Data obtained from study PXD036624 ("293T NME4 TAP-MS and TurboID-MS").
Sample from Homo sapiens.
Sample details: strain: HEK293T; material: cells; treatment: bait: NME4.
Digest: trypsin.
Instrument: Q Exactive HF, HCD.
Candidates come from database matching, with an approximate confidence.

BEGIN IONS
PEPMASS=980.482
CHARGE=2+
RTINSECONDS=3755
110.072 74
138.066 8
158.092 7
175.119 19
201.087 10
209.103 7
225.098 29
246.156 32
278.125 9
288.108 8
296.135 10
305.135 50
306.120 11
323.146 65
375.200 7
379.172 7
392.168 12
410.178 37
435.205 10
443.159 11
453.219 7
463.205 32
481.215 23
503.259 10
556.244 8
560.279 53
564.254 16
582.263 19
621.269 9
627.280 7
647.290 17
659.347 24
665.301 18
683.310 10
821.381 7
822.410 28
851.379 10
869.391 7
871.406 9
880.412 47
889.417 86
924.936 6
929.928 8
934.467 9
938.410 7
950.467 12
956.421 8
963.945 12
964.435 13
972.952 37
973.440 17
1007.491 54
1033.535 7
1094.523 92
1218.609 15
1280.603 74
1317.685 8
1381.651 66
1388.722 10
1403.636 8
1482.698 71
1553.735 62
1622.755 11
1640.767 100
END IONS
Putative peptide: [-17.0265]-QM[+15.9949]AEIAVNAVLTVADMER
Confidence in the match: 90%
Alternative assignments: nothing close
Modifications: cyclisation to pyroglutamate on the N-terminus and oxidation on M2
Chemical formula: C82H138N22O29S2
Monoisotopic mass: 1958.9441 Da
Explained intensity: 8%
Bond coverage: 9 of 17
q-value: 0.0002
From protein: T-complex protein 1 subunit epsilon (CCT5, P48643)
Protein's organism: Homo sapiens
Order not fixed by the main ion series: Q1-I5, N8-A9, T12-V13, A14-D15, M16-E17
Labelled peaks: 158.092 [y1-NH3+] | 175.119 [y1+] | 435.205 [y3+] | 621.269 [y5+] | 659.347 [y12++] | 821.381 [y7+] | 934.467 [y8+] | 1033.535 [y9+] | 1218.609 [y11+] | 1317.685 [y12+] | 1388.722 [y13+]